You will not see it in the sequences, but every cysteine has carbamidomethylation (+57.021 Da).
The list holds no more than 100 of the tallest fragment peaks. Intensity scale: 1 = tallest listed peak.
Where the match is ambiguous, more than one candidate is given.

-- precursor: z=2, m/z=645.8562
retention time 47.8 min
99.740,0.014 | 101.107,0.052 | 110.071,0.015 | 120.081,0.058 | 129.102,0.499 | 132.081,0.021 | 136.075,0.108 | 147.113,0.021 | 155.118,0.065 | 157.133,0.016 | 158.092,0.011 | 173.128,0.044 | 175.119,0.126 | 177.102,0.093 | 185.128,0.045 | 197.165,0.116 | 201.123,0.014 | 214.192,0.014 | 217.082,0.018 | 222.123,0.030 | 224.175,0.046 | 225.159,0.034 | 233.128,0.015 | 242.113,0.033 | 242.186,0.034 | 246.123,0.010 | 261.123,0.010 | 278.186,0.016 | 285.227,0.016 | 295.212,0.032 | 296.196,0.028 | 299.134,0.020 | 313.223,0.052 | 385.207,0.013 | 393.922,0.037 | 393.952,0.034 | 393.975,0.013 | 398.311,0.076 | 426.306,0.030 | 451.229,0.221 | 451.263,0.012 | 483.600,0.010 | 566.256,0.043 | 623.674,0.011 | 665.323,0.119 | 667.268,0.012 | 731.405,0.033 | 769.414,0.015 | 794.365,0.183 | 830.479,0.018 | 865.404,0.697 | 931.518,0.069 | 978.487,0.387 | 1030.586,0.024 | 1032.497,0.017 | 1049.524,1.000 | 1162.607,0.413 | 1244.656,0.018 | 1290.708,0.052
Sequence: KLAIAEVDFER (0.99)
PTMs: none | Elemental formula: C58H95N15O18 | Mass error: -0.1 ppm | Matched intensity: 72%
Fragment annotation: 101.107 [a(1)]; 120.081 [immonium F]; 157.133 [int(LA-28)]; 158.092 [y(1)-17]; 175.119 [y(1)]; 185.128 [int(LA)]; 214.192 [a(2)]; 224.175 [b(2)-18]; 225.159 [b(2)-17]; 242.186 [b(2)]; 285.227 [a(3)]; 295.212 [b(3)-18]; 296.196 [b(3)-17]; 313.223 [b(3)]; 385.207 [int(AIAE)]; 398.311 [a(4)]; 426.306 [b(4)]; 451.229 [y(3)]; 566.256 [y(4)]; 665.323 [y(5)]; 794.365 [y(6)]; 865.404 [y(7)]; 978.487 [y(8)]; 1032.497 [y(9)-17]; 1049.524 [y(9)]; 1162.607 [y(10)]; 1290.708 [precursor]

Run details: Biological source: Schistosoma mansoni. The protease here was trypsin. The instrument in this experiment was Q Exactive HF.